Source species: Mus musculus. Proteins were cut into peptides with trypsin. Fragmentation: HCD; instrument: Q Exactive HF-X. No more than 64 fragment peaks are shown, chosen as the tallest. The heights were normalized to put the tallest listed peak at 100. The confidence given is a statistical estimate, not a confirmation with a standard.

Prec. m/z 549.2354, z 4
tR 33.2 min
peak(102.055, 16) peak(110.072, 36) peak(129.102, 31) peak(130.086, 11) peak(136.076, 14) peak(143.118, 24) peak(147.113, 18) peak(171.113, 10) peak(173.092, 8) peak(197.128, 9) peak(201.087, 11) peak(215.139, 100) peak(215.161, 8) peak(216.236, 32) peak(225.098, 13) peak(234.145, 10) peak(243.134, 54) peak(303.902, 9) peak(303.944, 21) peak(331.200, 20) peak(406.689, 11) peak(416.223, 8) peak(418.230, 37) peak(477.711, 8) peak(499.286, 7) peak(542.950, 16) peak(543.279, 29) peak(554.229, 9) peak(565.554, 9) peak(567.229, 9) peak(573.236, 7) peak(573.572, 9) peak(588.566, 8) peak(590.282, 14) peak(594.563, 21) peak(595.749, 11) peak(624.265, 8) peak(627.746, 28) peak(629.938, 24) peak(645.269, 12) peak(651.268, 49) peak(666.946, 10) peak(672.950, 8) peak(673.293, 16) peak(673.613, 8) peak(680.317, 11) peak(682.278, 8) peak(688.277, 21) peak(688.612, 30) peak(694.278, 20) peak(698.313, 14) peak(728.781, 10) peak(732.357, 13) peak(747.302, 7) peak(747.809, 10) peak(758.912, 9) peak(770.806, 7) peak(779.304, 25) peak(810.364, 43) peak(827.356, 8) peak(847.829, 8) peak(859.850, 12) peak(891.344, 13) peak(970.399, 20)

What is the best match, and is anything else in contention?
1) LEAVSHTSDM[Oxidation]HC[Carbamidomethyl]GYGDSPSK (secure, 99%)

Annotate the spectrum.
215.14 a2, 243.13 b2, 651.27 y18(3+), 810.36 y8, 418.23 y4, 110.07 Imm-H, 129.10 y1-H2O, 627.75 y11(2+), 779.30 y14(2+), 143.12 internal AV-CO, 594.56 y16(3+), 970.40 y9, 694.28 y19(3+), 331.20 y3, 147.11 y1, 102.06 Imm-E, 136.08 Imm-Y, 590.28 y6, 891.34 y16(2+), 225.10 internal SH, 595.75 y11-CH4SO(2+), 130.09 y1-NH3, 201.09 internal EA, 234.15 y2, 728.78 y13(2+), 747.81 y14-CH4SO(2+) M+1, 171.11 internal AV, 554.23 y10(2+), 565.55 y15(3+), 847.83 y15(2+), 173.09 internal EA-CO, 747.30 y14-CH4SO(2+)

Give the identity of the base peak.
Assignment for m/z 215.139: a2, i.e. the first 2 residues (LE), charge 1+, minus CO.